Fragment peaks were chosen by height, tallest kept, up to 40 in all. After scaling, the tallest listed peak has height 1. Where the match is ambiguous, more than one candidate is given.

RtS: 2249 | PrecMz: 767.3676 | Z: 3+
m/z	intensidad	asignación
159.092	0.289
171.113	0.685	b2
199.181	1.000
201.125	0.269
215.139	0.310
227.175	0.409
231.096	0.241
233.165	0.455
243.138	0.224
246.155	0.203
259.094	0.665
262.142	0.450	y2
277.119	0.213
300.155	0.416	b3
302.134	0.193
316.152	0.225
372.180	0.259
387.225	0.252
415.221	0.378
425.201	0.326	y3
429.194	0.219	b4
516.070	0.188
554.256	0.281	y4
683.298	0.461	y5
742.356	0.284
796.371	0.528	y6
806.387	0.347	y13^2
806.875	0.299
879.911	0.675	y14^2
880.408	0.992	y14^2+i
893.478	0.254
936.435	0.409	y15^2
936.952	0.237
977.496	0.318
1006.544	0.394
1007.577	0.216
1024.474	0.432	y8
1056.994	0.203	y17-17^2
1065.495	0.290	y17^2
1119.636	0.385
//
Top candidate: GIEEIFEDTNKDIIEEYDK
Confidence: 99%
Formula: C101H154N22O39 | Calculated monoisotopic mass: 2299.0744 Da | Mass error: +2.9 ppm | Bonds covered: 11 of 18 | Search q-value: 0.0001 | Precursor neutral mass: 2299.081 Da | Residues the ladder does not order: G1-I2, E7-K11, D12-I13, D18-K19

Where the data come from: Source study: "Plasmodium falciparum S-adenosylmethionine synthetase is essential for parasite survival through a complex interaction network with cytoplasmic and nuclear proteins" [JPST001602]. Recorded for this sample: organism: Plasmodium falciparum; strain: NF54; extract: streptavidin pull-down of biotinylated proteins; method: nanoLC-MS/MS Orbitrap Exploris 480 DDA positive mode. Proteins were cut into peptides with trypsin. MS/MS fragmentation: HCD.